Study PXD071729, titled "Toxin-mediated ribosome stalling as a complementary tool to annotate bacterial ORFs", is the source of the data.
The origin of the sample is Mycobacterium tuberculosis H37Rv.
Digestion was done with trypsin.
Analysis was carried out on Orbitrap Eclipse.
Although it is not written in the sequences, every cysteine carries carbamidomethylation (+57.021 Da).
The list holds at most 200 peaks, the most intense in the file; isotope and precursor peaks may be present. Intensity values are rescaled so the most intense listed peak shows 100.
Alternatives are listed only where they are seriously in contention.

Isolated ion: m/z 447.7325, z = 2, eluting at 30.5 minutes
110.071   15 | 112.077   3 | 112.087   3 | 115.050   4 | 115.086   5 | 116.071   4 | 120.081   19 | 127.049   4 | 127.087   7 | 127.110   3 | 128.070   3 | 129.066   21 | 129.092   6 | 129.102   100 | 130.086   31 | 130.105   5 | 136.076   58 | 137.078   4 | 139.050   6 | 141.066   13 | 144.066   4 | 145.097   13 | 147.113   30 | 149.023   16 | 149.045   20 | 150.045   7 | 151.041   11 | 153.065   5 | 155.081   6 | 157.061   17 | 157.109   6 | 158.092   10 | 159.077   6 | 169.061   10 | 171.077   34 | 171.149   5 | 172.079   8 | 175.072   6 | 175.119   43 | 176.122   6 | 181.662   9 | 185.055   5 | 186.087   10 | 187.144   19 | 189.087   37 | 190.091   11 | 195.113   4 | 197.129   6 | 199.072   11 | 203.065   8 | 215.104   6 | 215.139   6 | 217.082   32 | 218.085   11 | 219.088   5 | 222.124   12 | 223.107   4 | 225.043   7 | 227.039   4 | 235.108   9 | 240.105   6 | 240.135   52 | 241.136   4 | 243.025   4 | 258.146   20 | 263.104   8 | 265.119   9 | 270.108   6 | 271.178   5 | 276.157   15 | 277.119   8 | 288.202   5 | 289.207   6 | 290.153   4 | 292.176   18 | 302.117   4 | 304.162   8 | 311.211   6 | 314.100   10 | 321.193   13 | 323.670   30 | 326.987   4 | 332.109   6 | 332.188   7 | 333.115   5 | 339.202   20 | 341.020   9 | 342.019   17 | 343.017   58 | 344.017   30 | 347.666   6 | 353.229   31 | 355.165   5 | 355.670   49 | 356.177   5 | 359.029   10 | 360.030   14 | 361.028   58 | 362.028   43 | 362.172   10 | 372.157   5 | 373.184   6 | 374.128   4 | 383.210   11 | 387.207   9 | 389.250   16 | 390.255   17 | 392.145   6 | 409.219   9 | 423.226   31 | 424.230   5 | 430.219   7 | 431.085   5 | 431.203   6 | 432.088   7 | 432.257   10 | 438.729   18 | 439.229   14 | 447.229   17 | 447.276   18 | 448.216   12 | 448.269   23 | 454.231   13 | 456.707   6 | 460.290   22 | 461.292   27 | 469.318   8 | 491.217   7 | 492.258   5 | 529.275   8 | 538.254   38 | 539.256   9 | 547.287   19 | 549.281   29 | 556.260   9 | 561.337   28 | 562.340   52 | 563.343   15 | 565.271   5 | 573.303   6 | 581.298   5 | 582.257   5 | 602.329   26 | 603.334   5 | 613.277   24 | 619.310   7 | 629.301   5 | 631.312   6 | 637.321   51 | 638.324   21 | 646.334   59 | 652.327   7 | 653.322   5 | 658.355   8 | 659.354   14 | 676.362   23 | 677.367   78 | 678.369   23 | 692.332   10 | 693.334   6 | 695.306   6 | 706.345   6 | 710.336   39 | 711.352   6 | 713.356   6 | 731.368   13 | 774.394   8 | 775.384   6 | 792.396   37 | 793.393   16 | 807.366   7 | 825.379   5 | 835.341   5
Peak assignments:
* 147.113 = y(1)+ +K
* 276.157 = y(2)+ +E
* 423.226 = y(3)+ +F
* 538.254 = y(4)+ +D
* 637.321 = y(5)+ +V
* 383.210 = y(6)++ +K
* 258.146 = b(2)+ +EK
* 619.310 = b(5)+ +VDF
* 129.102 = y(1)-H2O+
* 130.086 = y(1)-NH3+
* 240.135 = b(2)-H2O+
* 339.202 = b(3)-H2O+
* 454.231 = b(4)-H2O+
* 438.729 = precursor-H2O++
* 120.081 = Imm-F
* 130.105 = y(1)-H2O+ 13C
* 241.136 = b(2)-H2O+ 13C
* 424.230 = y(3)+ 13C
* 439.229 = precursor-H2O++ 13C
* 539.256 = y(4)+ 13C
* 638.324 = y(5)+ 13C
Match: EKVDFEK
Certainty: 99%
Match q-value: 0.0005; Protein: Rubredoxin (rubA, O05894); Location: 46-52; Protein's organism: Mycobacterium tuberculosis; Neutral mass: 893.450 Da; Order not fixed by the main ion series: none